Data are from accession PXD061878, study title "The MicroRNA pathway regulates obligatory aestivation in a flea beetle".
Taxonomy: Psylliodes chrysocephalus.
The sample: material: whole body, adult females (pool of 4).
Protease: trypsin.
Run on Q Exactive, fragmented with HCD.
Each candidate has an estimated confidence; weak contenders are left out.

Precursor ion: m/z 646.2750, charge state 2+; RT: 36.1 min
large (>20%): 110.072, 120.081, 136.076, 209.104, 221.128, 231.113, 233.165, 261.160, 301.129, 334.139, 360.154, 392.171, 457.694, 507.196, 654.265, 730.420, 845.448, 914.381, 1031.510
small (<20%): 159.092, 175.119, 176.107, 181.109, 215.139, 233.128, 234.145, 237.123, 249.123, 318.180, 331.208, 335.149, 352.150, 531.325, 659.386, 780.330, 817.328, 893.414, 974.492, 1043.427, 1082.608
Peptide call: FTEPYFDC(+57.02)GR (prob. 99%)
Elemental formula: C58H78N14O18S
Theoretical neutral mass: 1290.5339 Da
Precursor mass error: +1.2 ppm
Matched intensity: 47%
Bonds covered: 7 of 9
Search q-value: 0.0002
Neutral mass: 1290.535 Da
Assigned peaks:
914.381 → y(7)
120.081 → immonium F
231.113 → b(2)-H2O
457.694 → y(7)(2+)
136.076 → immonium Y
221.128 → a(2)
654.265 → y(5)
392.171 → y(3)
507.196 → y(4)
360.154 → b(3)-H2O
249.123 → b(2)
817.328 → y(6)
175.119 → y(1)
1043.427 → y(8)